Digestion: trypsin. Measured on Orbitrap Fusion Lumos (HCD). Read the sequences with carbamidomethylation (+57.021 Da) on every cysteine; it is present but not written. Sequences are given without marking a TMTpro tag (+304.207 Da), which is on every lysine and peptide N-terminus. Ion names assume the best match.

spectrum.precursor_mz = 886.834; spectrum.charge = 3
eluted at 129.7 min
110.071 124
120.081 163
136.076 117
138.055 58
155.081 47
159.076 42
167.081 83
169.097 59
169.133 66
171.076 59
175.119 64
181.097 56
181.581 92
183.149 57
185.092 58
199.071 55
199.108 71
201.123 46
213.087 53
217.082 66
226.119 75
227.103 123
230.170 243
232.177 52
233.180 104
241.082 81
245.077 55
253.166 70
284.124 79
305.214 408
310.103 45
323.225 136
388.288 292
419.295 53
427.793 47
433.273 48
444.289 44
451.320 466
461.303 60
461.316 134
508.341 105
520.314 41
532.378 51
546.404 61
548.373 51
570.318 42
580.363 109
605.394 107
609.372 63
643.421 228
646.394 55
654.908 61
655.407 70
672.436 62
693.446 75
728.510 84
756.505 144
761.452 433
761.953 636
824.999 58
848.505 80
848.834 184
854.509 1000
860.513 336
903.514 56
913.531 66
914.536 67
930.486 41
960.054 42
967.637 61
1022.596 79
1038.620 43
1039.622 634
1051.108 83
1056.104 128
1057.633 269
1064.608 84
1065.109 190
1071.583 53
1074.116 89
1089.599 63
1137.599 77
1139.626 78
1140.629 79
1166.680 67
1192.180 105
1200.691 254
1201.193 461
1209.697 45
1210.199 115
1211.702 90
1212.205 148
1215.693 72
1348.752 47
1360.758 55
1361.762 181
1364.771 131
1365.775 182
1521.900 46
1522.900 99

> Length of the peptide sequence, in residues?
It has 17 residues.

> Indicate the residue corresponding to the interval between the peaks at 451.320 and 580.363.
It works out to 129.043, which fits glutamate (E) (residue mass 129.043).

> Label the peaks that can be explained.
136.076 (imm Y), 284.124 (internal-PAD), 305.214 (intact tag), 451.320 (y1), 461.316 (b1), 520.314 (b7-H3PO4^2), 546.404 (a2), 570.318 (y7^2), 580.363 (y2), 643.421 (b3-H3PO4), 654.908 (b9-H3PO4^2), 655.407 (b9-H3PO4^2 13C), 693.446 (y3), 756.505 (b4-H3PO4), 761.452 (y10^2), 761.953 (y10^2 13C), 913.531 (y5), 914.536 (y5 13C), 1039.622 (b7-H3PO4), 1137.599 (b7), 1139.626 (y7), 1140.629 (y7 13C), 1521.900 (y10)

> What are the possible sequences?
1. RLS[+79.9663]LPADIRLPEGYLEK: 99%